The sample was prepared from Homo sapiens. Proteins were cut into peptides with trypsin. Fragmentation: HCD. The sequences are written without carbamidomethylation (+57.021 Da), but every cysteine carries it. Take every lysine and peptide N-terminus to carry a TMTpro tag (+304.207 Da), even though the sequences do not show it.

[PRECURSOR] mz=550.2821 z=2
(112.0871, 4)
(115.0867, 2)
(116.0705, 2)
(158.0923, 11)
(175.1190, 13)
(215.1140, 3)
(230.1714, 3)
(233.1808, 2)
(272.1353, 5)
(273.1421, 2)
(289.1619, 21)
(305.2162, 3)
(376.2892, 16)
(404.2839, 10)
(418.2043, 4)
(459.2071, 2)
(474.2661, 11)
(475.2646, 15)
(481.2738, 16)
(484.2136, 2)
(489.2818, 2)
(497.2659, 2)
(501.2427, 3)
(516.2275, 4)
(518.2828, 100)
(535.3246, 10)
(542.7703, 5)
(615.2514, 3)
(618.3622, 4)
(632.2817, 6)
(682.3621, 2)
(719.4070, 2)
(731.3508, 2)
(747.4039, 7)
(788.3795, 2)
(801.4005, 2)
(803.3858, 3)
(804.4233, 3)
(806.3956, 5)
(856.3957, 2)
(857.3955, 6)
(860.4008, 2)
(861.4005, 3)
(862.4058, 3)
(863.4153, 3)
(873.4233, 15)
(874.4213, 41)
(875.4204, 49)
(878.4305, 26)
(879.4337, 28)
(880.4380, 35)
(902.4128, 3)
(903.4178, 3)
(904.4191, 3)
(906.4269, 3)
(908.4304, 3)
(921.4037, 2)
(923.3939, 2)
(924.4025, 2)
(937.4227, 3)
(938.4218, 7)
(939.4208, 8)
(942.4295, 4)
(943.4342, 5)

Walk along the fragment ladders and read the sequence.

Precursor m/z 550.2821, charge 2+, neutral mass 1098.550 Da.

y ions read from the C-terminal end; the starting point is water plus a proton (19.018):
y1 175.1190: +156.1012 = R
y(n) 289.1619: +114.0429 = a mass that would fit N, or G + G
y(n) 418.2043: +129.0424 = E
Going from the last y ion to the whole peptide (MH+): 681.35 = residues not identified by this step

b ladder (N-terminus first), start = proton (1.007):
b1 404.2839: +403.2766 = V with the terminal +304.21
b2 535.3246: +131.0407 = M
b3 682.3621: +147.0375 = M(+15.99)

That gives VMM(ox)E(114.0429 Da)R; these steps do not settle the rest.

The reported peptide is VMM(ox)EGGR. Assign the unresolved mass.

114.0429: GG, 114.043 by calculation
Total: 1098.549 Da calculated, 1098.550 Da from the precursor.

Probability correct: 95%
Peak identities: [(112.0871, "imm(R-NH3)"), (158.0923, "y1-NH3"), (175.1190, "y1"), (215.1140, "y2-NH3"), (272.1353, "y3-NH3"), (289.1619, "y3"), (305.2162, "cleaved tag"), (376.2892, "a1"), (404.2839, "b1"), (418.2043, "y4"), (501.2427, "y5-CH4SO"), (518.2828, "prec-CH4SO++"), (535.3246, "b2"), (618.3622, "b3-CH4SO"), (632.2817, "y6-CH4SO"), (682.3621, "b3"), (747.4039, "b4-CH4SO"), (804.4233, "b5-CH4SO")]